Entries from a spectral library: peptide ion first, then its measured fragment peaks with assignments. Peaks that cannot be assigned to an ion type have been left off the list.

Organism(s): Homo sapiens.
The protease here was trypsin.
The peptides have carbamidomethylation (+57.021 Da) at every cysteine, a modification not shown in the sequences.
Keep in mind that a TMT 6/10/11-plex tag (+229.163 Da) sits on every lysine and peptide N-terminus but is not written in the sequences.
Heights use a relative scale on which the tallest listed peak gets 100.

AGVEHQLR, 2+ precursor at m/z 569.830
101.0714|19 = immonium Q
110.0715|91 = immonium H
112.0873|8 = immonium R-NH3
158.0921|17 = y1-NH3
175.1189|80 = y1
214.1550|4 = int. QL-CO
230.1701|62 = intact tag
242.1491|3 = int. QL
266.1247|22 = int. HQ
273.2122|21 = a1
288.2026|10 = y2
301.2065|14 = b1
358.2294|19 = b2
362.2034|12 = b5²⁺
377.1561|5 = int. EHQ-H2O
395.1677|8 = int. EHQ
399.2382|4 = y3-NH3
416.2624|4 = y3
423.1999|3 = int. GVEH
426.2301|19 = b6²⁺
429.3053|16 = a3
457.2970|37 = b3
536.2943|12 = y4-NH3
553.3226|40 = y4
558.3468|12 = a4
586.3403|100 = b4
664.3533|2 = y5-H2O
682.3633|8 = y5
695.4086|19 = a5
723.3984|34 = b5
781.4321|4 = y6
821.4294|3 = y7-NH3
838.4531|23 = y7
851.4520|19 = b6
Match confidence: firm

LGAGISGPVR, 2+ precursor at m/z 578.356
112.0872|6 = immonium R-NH3
155.0818|7 = int. GP
158.0924|17 = y1-NH3
169.1333|26 = int. PV-CO
175.1188|71 = y1
197.1287|13 = int. PV
230.1703|100 = intact tag
254.1504|4 = int. GPV
315.2604|29 = a1
343.2531|23 = b1
354.2151|19 = y3-NH3
371.2404|7 = y3
400.2772|15 = b2
411.2336|21 = y4-NH3
428.2625|7 = y4
443.3177|4 = a3
471.3140|11 = b3
498.2675|6 = y5-NH3
515.2928|4 = y5
528.3351|39 = b4
613.4274|20 = a5
641.4255|24 = b5
685.4014|12 = y7
700.4551|3 = a6
728.4522|18 = b6
767.4564|6 = b7-H2O
785.4697|58 = b7
813.4538|52 = y9
Match confidence: firm